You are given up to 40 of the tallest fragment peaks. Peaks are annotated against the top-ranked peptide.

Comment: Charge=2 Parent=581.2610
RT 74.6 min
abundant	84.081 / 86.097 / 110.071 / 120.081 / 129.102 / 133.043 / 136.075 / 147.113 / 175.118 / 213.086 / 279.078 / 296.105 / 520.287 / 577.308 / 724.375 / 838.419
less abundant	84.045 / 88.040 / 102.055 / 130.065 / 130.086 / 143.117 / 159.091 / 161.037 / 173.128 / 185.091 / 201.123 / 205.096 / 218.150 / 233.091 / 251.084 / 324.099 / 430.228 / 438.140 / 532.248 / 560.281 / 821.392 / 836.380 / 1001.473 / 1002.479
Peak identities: imm F = 120.08, a1 = 133.04, imm Y = 136.08, y1 = 175.12, int FG = 205.10, a2 = 296.11, b2 = 324.10, b3 = 438.14, y4 = 520.29, y5-NH3 = 560.28, y5 = 577.31, y6 = 724.38, y7-NH3 = 821.39, y7 = 838.42, y8 = 1001.47, y8 isotope = 1002.48
Proposed peptides:
  C(cam)YNFGPTFR (confidence 0.99)
Mods: carbamidomethylation on C1 | Chemical formula: C53H72N14O14S | Explained intensity: 50% | Bond coverage: 6 of 8 | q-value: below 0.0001 | Stretches of unproven order: P6-F8

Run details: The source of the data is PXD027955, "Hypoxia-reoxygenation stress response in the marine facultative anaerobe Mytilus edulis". Organism: Mytilus edulis. Sample details: material: digestive gland mitochondria; extract: phosphoprotein enrichment; treatment: normoxic control. The proteins had been digested by trypsin. Mass spectrometer: Q Exactive.